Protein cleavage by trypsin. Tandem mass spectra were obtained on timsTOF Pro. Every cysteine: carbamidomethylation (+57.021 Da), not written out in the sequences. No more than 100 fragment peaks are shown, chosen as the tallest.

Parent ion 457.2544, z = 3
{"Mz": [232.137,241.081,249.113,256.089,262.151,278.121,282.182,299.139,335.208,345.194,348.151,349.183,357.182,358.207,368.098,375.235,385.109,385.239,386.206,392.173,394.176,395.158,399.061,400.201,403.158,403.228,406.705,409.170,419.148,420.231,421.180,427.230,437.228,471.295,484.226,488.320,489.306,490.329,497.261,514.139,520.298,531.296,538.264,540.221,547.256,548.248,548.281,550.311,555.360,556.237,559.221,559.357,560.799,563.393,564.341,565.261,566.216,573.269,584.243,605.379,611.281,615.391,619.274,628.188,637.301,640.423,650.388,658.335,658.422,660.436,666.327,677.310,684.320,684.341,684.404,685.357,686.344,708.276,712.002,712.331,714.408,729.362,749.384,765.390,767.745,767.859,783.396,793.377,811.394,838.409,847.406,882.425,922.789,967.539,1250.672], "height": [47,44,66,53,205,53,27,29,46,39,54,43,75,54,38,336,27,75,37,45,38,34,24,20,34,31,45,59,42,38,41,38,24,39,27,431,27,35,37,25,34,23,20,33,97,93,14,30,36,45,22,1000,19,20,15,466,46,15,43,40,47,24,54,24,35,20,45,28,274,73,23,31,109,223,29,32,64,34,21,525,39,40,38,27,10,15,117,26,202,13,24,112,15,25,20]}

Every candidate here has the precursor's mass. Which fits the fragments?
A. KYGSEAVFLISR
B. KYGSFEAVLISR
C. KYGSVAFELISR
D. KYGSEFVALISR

D; KYGSEFVALISR. In terms of matched b and y ions, the counts are 6 for A, 7 for B, 5 for C and 10 for D.

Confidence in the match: 99%
Assigned peaks: y2 = 262.151 | y3 = 375.235 | y4 = 488.320 | y5 = 559.357 | y6 = 658.422 | b3 = 349.183 | b5 = 565.261 | b6 = 712.331 | b7 = 811.394 | b8 = 882.425 | y3-NH3 = 358.207 | y4-NH3 = 471.295 | y6-H2O = 640.423 | b5-H2O = 547.256 | b6-NH3^2 = 348.151 | b7-H2O = 793.377